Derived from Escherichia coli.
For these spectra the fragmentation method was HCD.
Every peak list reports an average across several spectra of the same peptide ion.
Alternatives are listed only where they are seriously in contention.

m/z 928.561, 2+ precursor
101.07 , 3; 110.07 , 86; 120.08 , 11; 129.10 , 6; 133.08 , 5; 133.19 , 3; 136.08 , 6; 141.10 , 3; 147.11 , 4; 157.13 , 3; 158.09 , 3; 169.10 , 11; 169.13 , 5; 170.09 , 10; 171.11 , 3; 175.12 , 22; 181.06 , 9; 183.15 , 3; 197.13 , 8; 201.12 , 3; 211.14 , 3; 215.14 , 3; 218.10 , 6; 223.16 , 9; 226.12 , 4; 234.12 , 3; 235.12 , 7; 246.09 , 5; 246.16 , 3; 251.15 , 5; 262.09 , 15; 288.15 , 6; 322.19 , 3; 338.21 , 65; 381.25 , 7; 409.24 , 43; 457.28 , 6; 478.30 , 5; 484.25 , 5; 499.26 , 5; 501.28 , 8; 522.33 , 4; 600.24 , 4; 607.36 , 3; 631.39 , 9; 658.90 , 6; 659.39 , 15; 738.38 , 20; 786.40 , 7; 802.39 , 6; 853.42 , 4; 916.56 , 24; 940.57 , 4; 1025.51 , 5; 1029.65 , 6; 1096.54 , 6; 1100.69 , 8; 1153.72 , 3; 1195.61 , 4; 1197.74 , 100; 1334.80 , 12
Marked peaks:
175.12,y1
246.16,y2
607.36,y5
916.56,y8
1029.65,y9
1100.69,y10
1197.74,y11
1334.80,y12
338.21,b3
409.24,b4
522.33,b5
659.39,b6
940.57,b9
158.09,y1-NH3
658.90,y12-H2O(2+)
197.13,a2
381.25,a4
631.39,a6
141.10,int PA-CO
169.10,int PA
183.15,int LP-CO
211.14,int LP
215.14,int LT
223.16,int LH-CO
235.12,int HP
251.15,int LH
322.19,int ALH
457.28,int PVLF
478.30,int PALPV
110.07,H immonium
120.08,F immonium
Call: Q[-17.0265]LLALHPALPVLFLTAR - high, 99%
Molecular formula: C90H146N22O20; Share of listed intensity explained: 74%; Cleavages seen: 10 of 16